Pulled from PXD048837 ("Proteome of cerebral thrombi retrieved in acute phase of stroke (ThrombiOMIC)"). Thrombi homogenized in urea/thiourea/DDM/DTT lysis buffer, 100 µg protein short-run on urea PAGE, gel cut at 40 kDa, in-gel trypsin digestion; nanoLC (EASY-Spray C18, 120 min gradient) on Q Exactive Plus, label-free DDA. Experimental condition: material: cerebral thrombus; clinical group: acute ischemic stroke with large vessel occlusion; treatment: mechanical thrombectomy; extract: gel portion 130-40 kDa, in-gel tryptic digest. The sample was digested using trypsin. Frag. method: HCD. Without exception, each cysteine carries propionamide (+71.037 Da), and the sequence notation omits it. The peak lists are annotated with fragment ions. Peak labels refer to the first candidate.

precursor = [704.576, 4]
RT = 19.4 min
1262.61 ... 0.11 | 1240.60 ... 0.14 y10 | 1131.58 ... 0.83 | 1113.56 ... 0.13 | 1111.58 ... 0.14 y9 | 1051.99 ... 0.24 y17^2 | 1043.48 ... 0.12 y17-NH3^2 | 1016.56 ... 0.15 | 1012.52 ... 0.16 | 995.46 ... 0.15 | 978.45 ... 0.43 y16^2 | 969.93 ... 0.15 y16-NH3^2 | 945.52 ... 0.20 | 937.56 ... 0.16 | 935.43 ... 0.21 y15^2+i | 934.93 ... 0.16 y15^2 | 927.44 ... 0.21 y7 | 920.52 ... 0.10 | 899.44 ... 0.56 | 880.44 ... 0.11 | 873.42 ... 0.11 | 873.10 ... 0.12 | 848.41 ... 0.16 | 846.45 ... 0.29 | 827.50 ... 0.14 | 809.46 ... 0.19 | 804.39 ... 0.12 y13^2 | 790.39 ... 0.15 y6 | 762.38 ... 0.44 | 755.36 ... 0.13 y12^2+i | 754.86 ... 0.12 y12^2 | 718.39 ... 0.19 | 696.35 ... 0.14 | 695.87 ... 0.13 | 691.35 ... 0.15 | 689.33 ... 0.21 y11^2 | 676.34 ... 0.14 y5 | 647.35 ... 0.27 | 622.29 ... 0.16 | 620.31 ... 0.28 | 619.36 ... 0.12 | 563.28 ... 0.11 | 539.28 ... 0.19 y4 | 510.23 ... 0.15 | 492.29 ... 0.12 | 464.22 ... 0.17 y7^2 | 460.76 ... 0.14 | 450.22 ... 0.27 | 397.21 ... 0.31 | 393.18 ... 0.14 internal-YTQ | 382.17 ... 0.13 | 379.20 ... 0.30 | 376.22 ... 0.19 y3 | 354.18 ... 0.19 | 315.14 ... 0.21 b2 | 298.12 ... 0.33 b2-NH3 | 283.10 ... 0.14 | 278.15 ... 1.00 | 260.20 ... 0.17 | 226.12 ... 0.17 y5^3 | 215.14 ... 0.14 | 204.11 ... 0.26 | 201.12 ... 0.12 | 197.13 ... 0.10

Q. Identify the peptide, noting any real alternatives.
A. WQQGNVFSCSVMHEALHNHYTQK
Conf.: near certain, 99%

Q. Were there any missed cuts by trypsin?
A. Zero missed sites.

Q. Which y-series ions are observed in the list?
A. y3, y4, y5, y6, y7, y9, y10, y11, y12, y13, y15, y16 and y17.

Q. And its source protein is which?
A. Immunoglobulin gamma-1 heavy chain (P0DOX5), residues 419 to 441; it is shared, with other genes numbering 2.